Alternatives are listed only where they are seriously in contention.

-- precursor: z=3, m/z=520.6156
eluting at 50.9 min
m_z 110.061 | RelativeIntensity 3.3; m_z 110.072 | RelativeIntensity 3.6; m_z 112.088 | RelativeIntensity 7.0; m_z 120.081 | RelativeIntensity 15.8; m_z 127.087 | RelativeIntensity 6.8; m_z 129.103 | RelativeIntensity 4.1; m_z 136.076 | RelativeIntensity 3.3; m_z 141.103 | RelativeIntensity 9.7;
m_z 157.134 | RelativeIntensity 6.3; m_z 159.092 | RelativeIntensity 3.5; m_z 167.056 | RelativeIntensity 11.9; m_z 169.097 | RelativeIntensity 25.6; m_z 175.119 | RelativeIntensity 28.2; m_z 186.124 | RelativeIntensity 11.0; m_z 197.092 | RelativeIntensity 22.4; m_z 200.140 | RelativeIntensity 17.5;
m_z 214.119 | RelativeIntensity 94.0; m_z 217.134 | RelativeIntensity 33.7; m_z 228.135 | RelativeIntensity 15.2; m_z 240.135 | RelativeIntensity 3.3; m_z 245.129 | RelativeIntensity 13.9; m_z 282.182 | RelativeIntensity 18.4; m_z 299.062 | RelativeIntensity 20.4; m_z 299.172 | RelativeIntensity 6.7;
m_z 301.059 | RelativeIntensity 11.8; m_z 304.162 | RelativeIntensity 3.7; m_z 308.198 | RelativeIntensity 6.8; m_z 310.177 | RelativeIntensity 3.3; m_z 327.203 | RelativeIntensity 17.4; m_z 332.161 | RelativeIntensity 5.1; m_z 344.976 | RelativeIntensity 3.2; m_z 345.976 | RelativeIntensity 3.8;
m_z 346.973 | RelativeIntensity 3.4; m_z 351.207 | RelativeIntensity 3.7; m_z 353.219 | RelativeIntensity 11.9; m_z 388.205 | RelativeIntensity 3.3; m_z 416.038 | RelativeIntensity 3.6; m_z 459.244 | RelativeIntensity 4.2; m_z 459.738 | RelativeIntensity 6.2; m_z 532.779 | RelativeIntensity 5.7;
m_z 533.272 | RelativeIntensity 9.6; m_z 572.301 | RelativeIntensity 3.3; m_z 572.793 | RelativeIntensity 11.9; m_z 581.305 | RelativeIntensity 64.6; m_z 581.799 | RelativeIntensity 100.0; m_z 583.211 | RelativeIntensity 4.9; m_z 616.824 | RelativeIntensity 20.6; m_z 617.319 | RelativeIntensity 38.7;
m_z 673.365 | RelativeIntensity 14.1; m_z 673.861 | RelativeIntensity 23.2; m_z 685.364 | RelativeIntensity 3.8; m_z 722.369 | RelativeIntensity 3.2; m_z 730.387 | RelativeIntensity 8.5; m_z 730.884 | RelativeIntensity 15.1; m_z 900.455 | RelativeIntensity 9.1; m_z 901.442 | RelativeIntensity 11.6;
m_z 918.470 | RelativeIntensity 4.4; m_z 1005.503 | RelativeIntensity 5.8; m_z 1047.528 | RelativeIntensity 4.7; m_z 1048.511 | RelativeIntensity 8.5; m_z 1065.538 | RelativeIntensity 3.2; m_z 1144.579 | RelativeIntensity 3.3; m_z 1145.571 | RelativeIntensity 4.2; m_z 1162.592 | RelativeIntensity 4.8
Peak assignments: 175.119 is y1 +R, 304.162 is y2 +Q(deam), 918.470 is y7, 459.738 is y7^2, 1065.538 is y8 +F, 533.272 is y8^2, 1162.592 is y9 +P, 581.799 is y9^2, 617.319 is y10^2 +A, 673.861 is y11^2 +L, 730.884 is y12^2 +N, 214.119 is b2 +VN, 327.203 is b3 +L, 685.364 is y5-NH3, 900.455 is y7-H2O, 901.442 is y7-NH3, 1047.528 is y8-H2O, 1048.511 is y8-NH3, 1144.579 is y9-H2O, 1145.571 is y9-NH3, 572.793 is y9-H2O^2, 722.369 is y12-NH3^2, 197.092 is b2-NH3, 310.177 is b3-NH3, 186.124 is a2, 141.103 is internal AP-CO, 169.097 is internal AP, 200.140 is internal NL-CO, 217.134 is internal PF-CO, 228.135 is internal NL, 245.129 is internal PF, 282.182 is internal LAP, 299.172 is internal NLA, 332.161 is internal PFS, 112.088 is Imm-R-NH3, 120.081 is Imm-F
Proposed peptides:
- VNLAPFSEELRQ(deam)R [fairly high, 90%]
Modifications: deamidation on Q12
Chemical formula: C68H110N20O22
Calculated monoisotopic mass: 1558.8104 Da
Precursor error: +9.4 ppm
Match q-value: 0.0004
Source protein: Apolipoprotein A-I (APOA1, A0A9L0RR06)
Location: 169-181

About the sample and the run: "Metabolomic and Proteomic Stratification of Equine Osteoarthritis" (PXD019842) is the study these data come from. The biological material was derived from Equus caballus. The sample: material: synovial fluid; extract: ProteoMiner depleted. Proteolysis: trypsin. Mass spectrometer used: Q Exactive.